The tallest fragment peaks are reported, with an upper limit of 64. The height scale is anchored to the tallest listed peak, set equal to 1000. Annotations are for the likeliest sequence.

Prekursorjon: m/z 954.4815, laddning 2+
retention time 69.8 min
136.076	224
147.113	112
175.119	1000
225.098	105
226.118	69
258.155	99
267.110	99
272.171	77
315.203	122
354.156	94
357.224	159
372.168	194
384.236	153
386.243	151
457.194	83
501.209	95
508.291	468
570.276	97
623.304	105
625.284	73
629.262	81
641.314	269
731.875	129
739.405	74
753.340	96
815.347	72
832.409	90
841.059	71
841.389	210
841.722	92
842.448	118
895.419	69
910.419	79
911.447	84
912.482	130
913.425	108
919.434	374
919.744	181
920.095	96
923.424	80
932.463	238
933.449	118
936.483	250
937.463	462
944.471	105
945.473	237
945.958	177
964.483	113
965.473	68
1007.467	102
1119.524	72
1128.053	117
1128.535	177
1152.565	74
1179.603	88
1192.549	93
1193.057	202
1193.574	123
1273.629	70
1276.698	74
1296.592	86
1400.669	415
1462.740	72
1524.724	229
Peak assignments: y1 175.12, y4 508.29, y5 623.30, y8 964.48, y10 1152.57, y13 1524.72, b3 384.24, b8 944.47, b12 1400.67, y14-NH3^2 832.41, prec-H2O^2 945.47, prec-NH3^2 945.96
Top hit: VQRPC[+71.0371]TSTPMIDSFVR, 0.90
Mods: propionamide on C5
Calculated monoisotopic mass: 1906.9393 Da
Precursor mass error: +4.8 ppm
Matched intensity: 32%
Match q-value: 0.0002
Protein match: Ubiquitin carboxyl-terminal hydrolase 10 (USP10, Q14694)
Species: Homo sapiens
Measured neutral mass: 1906.948 Da

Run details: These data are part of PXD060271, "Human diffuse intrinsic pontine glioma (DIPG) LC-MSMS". Sample from Homo sapiens. Proteolysis: trypsin. Precursors were fragmented using HCD; instrument: Q Exactive HF.